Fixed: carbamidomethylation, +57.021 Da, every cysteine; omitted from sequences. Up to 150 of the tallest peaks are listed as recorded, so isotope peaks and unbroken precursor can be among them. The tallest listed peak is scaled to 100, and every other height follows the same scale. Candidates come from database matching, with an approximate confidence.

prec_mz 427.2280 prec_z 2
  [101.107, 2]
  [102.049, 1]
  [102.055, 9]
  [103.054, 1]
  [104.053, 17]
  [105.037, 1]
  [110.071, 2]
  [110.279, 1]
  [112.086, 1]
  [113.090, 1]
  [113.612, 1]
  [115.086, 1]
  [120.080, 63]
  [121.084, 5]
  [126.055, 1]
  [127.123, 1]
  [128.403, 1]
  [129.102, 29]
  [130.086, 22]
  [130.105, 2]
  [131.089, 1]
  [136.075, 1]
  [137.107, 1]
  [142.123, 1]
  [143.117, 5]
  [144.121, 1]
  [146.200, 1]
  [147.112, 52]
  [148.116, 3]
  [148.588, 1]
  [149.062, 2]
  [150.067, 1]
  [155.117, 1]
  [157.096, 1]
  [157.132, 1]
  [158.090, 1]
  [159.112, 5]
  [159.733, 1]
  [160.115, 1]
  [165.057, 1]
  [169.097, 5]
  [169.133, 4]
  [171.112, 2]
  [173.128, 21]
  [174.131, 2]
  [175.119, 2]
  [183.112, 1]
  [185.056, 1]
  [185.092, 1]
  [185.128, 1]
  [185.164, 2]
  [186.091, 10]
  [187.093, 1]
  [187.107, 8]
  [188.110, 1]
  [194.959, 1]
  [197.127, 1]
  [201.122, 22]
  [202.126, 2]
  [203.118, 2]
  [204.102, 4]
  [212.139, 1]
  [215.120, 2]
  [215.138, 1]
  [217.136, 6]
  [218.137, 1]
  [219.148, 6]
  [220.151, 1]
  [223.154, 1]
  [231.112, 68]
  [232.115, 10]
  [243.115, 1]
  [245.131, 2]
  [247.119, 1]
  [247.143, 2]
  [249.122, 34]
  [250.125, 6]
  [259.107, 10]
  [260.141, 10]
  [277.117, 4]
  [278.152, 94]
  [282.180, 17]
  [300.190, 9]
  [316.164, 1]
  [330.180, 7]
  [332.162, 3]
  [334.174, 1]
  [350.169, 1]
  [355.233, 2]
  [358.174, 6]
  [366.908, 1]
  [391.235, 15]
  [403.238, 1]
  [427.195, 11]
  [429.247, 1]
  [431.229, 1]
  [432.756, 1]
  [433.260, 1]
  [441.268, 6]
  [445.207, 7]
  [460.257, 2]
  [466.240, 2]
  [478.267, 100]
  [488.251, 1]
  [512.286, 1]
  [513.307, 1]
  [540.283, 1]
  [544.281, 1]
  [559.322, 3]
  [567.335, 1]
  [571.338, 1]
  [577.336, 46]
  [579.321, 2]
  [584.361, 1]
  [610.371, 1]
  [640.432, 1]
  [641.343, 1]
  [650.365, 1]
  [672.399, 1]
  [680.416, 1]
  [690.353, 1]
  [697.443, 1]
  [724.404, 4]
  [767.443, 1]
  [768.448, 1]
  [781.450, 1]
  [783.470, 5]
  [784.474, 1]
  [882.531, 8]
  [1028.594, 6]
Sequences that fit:
- EFVSIMK, probability 99%
Modifications: none
Molecular formula: C39H64N8O11S
Error: -0.1 ppm
Matched intensity: 77%
Bond coverage: 6 of 6
Source protein: Calcium uptake protein 1, mitochondrial (MICU1, Q9BPX6)
Position in protein: 432-438
Species: Homo sapiens
Measured neutral mass: 852.441 Da
Residues the ladder does not order: none
Marked peaks: y4 478.267, y2 278.152, imm. F 120.080, y1 147.112, y5 577.336, a2 249.122, y1-H2O 129.102, y1-NH3 130.086, internal SI 201.122, internal SI-CO 173.128, internal VSI-H2O 282.180, imm. M 104.053, y3 391.235, b2-H2O 259.107, y2-H2O 260.141, a1 102.055, internal VSI 300.190, internal VS 187.107, b4-H2O 445.207, internal IM-CO 217.136, b3-H2O 358.174, internal FV-CO 219.148, a2 iso1 250.125, imm. F iso1 121.084, internal VS-CO 159.112, internal VS-H2O 169.097, b2 277.117, y6 724.404, y5-H2O 559.322, y1 iso1 148.116, internal SIM 332.162, internal IM 245.131, y4-H2O 460.257, imm. K 101.107, internal SI iso1 202.126, internal SI-CO iso1 174.131, y1-H2O iso1 130.105, internal FV 247.143, internal VSIM 431.229, internal FVS-H2O 316.164, internal FVS 334.174, y1-NH3 iso1 131.089, internal VS iso1 188.110, internal SI-H2O 183.112, internal IM-CO iso1 218.137, internal FV-CO iso1 220.151, internal VS-CO iso1 160.115

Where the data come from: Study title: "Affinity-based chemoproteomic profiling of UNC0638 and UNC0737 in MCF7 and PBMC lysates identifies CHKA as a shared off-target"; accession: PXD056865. Sampled organism(s): Homo sapiens. The sample: strain: peripheral blood mononuclear cells; material: whole cell lysate; extract: affinity pull-down on immobilised UNC0965 (biotinylated UNC0638). The digesting enzyme was trypsin. MS used: Q Exactive. Multiply charged fragments may be listed at their singly charged m/z, since the data were charge-deconvoluted.